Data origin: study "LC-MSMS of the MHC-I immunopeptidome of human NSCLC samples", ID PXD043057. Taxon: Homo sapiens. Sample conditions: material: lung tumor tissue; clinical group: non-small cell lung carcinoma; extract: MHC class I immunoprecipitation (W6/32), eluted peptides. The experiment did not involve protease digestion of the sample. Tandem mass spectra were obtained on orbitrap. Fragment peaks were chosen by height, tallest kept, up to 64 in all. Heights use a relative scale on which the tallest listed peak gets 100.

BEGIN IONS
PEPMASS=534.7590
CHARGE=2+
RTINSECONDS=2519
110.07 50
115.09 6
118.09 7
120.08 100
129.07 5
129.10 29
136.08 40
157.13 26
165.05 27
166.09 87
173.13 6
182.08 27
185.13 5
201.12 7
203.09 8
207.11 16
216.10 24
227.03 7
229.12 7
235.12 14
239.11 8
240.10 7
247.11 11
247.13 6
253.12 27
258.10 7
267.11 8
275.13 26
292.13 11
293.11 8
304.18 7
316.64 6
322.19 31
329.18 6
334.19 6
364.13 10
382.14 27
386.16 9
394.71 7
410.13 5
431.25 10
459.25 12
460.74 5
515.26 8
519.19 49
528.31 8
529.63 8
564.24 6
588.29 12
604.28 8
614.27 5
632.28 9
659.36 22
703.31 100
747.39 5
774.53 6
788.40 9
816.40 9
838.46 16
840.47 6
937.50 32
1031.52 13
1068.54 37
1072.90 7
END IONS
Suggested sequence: AIHHEDLSF [very high, 99%]
PTMs: none | Chemical formula: C48H69N13O15 | Calculated monoisotopic mass: 1067.5036 Da | Error: -0.2 ppm | Bond coverage: 7 of 8 | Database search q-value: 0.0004 | Neutral mass: 1067.503 Da
Peak annotations: 110.07 = immonium H, 120.08 = immonium F, 157.13 = a2, 166.09 = y1, 173.13 = internal LS-CO, 185.13 = b2, 201.12 = internal LS, 229.12 = internal DL, 239.11 = internal HE-CO, 247.13 = internal HH-CO, 253.12 = y2, 267.11 = internal HE, 275.13 = internal HH, 304.18 = b3-H2O, 322.19 = b3, 364.13 = internal HED-H2O, 382.14 = internal HED, 431.25 = a4, 459.25 = b4, 519.19 = internal HHED, 588.29 = b5, 703.31 = b6, 788.40 = a7, 816.40 = b7